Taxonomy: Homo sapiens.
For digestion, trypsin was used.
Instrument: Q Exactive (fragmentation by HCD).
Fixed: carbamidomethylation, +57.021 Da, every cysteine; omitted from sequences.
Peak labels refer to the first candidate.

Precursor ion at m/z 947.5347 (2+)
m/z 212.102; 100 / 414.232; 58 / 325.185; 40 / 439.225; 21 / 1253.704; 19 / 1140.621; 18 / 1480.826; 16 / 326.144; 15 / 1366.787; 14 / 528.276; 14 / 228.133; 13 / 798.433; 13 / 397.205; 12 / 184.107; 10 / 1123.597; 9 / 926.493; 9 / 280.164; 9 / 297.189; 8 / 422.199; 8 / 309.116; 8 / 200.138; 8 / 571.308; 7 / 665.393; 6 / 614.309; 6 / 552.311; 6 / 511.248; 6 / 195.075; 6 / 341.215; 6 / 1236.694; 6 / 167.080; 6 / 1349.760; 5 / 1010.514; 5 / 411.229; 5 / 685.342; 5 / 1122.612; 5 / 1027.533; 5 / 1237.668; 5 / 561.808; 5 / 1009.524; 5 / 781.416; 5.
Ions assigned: 414.23 -> y4+ | 528.28 -> y5+ +N | 571.31 -> b5+ | 685.34 -> b6+ +N | 798.43 -> b7+ +I | 926.49 -> b8+ +Q | 1027.53 -> b9+ +T | 1140.62 -> b10+ +L | 1253.70 -> b11+ +L | 1366.79 -> b12+ +I | 1480.83 -> b13+ +N | 397.21 -> y4-NH3+ | 511.25 -> y5-NH3+ | 1009.52 -> b9-H2O+ | 1010.51 -> b9-NH3+ | 1122.61 -> b10-H2O+ | 1123.60 -> b10-NH3+ | 561.81 -> b10-H2O++ | 1349.76 -> b12-NH3+ | 184.11 -> internal NP-CO | 200.14 -> internal NI-CO | 212.10 -> internal NP | 228.13 -> internal NI | 325.19 -> internal INP | 326.14 -> internal NPN | 341.22 -> internal LIN | 439.23 -> internal INPN
Candidate: ALKEENIQTLLINPNIA
Posterior probability: 99%
Alternatives: -
Modified residues: none
Monoisotopic mass: 1893.0571 Da
Mass error: -1.2 ppm
Matched intensity: 84%
Bond coverage: 9 of 16
Protein match: Multifunctional protein CAD (CAD, P27708)
Protein's organism: Homo sapiens
Stretches of unproven order: A1-E5, P14-A17